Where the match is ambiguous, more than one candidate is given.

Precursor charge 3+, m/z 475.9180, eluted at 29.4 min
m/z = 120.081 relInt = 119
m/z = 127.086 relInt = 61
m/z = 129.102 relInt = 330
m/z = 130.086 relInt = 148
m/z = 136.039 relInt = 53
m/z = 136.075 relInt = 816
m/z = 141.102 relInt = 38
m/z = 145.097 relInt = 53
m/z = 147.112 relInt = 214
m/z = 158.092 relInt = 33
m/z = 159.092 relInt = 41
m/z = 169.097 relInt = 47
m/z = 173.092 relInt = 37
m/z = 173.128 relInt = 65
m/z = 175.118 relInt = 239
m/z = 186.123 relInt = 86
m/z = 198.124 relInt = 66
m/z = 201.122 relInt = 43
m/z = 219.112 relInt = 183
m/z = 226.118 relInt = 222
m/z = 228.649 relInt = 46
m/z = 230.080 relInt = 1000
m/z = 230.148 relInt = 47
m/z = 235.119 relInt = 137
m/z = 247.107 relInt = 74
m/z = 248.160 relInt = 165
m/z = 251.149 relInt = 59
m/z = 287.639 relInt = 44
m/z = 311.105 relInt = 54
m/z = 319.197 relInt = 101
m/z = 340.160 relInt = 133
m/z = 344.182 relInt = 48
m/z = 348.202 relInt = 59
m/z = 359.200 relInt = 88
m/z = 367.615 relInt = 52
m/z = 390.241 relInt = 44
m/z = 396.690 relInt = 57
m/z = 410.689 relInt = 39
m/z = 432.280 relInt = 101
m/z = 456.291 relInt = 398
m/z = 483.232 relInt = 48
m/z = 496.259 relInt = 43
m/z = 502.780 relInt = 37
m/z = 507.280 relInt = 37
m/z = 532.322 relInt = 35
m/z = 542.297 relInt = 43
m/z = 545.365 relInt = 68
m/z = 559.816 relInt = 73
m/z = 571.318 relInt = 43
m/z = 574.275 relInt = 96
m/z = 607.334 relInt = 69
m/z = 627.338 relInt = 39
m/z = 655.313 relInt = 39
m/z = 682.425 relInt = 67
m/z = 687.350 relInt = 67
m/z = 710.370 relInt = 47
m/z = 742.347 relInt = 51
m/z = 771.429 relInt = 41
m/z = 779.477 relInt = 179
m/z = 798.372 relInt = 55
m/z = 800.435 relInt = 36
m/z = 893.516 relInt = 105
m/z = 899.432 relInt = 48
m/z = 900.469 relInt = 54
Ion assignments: 175.118 = y1 +R | 456.291 = y4 +PAL | 228.649 = y4++ | 571.318 = y5 +D | 771.429 = y7 +SL | 627.338 = y11++ | 173.092 = b2 +AT | 655.313 = b6 | 742.347 = b7 +S | 158.092 = y1-NH3 | 145.097 = a2
Rank 1: ATNRPDSLDPALR [probable]
Modified residues: none
Mass error: -3.5 ppm
Backbone bonds with an ion: 6 of 12
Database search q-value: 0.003
From protein: Nuclear valosin-containing protein-like (Nvl, Q9DBY8)
Termini: one end was not made by the enzyme

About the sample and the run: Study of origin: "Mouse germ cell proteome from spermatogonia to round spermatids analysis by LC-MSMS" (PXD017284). The sample analysed here came from Mus musculus. Sample details: material: male germ cells; fraction: fraction 4. Digestion: trypsin. Acquisition details: instrument Q Exactive HF, fragmentation HCD.